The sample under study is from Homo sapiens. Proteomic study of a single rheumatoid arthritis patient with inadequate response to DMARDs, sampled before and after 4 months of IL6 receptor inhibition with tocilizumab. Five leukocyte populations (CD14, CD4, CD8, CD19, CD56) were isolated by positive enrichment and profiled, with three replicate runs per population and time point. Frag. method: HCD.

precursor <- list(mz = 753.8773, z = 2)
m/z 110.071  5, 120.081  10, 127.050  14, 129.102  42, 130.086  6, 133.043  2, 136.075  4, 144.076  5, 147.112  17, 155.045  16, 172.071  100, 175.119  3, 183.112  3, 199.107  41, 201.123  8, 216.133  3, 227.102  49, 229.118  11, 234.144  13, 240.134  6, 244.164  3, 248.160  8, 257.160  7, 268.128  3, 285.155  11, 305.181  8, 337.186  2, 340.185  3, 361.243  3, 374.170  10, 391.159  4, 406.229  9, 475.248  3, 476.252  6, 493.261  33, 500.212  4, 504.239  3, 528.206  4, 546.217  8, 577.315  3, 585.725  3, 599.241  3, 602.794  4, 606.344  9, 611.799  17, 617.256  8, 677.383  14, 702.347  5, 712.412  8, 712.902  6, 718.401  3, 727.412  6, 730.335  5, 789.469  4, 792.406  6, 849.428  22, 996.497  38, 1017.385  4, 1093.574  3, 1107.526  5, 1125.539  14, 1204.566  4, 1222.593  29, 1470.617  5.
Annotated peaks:
147.112 → y1 +K
234.144 → y2 +S
305.181 → y3 +A
406.229 → y4 +T
493.261 → y5 +S
606.344 → y6 +I
677.383 → y7 +A
792.406 → y8 +D
849.428 → y9 +G
996.497 → y10 +F
1125.539 → y11 +E
1222.593 → y12 +P
611.799 → y12²⁺
172.071 → b2 +GN
285.155 → b3 +L
129.102 → y1-H2O
130.086 → y1-NH3
216.133 → y2-H2O
475.248 → y5-H2O
1107.526 → y11-H2O
602.794 → y12-H2O²⁺
155.045 → b2-NH3
268.128 → b3-NH3
144.076 → a2
257.160 → a3
183.112 → IS-H2O internal
199.107 → PE-CO internal
201.123 → IS internal
227.102 → PE internal
340.185 → LPE internal
374.170 → PEF internal
391.159 → FGDA internal
546.217 → PEFGD internal
617.256 → PEFGDA internal
120.081 → imm(F)
Call: GNLPEFGDAISTASK
Estimated probability: 99%
Modifications: none
Elemental formula: C65H103N17O24
Calculated monoisotopic mass: 1505.7362 Da
Protein match: Talin-1 (TLN1, Q9Y490)
Protein positions: 1417-1431
Stretches of unproven order: G1-N2